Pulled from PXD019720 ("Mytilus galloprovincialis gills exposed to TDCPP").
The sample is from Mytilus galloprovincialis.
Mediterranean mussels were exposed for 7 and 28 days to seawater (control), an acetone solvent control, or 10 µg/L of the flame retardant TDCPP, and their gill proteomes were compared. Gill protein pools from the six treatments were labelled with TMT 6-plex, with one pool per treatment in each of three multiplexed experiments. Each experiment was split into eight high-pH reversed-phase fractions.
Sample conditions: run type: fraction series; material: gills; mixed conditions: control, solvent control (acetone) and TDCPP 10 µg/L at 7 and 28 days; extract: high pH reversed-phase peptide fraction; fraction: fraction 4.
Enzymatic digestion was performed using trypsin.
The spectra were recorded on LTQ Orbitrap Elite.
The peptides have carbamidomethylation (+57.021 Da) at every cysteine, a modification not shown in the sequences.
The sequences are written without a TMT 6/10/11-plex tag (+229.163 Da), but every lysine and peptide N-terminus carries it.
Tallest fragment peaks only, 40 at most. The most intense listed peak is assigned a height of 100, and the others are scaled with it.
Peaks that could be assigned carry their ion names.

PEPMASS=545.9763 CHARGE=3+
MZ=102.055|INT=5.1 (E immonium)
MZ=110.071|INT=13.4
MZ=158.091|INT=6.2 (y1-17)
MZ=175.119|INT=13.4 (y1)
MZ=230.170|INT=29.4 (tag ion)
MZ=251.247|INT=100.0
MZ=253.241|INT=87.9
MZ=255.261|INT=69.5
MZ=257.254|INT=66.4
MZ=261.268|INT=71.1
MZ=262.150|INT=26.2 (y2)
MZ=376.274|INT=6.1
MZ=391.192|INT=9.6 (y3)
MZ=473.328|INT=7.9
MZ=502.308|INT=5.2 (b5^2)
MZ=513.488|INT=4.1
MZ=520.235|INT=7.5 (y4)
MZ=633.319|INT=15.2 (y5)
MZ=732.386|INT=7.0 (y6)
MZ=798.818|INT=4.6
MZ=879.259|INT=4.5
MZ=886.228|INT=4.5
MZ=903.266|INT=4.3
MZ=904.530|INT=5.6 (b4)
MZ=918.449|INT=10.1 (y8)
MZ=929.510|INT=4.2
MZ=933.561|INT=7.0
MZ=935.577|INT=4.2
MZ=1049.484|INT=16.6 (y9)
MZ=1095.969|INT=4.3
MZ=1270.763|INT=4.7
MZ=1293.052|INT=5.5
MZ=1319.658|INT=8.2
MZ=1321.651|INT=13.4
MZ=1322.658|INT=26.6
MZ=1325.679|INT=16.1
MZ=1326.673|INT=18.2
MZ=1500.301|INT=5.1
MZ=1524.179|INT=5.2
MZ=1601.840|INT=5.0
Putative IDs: {"KMGEVIEESR": 0.99}
Modified residues: only the fixed ones | Calculated mass: 1634.9067 Da | Precursor mass error: +0.2 ppm | Explained intensity: 22% | Cleavages seen: 8 of 9 | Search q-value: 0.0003 | Residues the ladder does not order: G3-E4